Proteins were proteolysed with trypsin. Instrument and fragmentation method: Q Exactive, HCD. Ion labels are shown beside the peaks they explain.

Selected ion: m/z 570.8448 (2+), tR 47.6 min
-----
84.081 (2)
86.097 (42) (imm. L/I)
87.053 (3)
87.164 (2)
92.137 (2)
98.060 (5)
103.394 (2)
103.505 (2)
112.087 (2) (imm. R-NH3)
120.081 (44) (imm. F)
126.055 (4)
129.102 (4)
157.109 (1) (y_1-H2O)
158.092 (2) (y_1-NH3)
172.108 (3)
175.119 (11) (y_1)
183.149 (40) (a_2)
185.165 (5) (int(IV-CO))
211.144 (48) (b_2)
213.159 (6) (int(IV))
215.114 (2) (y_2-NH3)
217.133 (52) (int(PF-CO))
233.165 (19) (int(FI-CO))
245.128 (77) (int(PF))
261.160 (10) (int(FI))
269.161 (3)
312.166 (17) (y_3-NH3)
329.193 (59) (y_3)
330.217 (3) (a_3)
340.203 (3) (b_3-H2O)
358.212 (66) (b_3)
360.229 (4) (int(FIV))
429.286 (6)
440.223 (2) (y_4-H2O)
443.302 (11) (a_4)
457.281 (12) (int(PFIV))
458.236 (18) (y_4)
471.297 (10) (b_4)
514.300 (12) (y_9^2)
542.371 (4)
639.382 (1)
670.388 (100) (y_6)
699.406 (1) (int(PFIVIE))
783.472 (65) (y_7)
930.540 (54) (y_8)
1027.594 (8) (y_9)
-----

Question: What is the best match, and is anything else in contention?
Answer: LPFIVIEPGR
Assignment confidence: 0.99

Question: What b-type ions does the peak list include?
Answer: b2, b3 and b4.

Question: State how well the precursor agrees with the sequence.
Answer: Referenced to the computed m/z of 570.8424, the error is +4.2 ppm.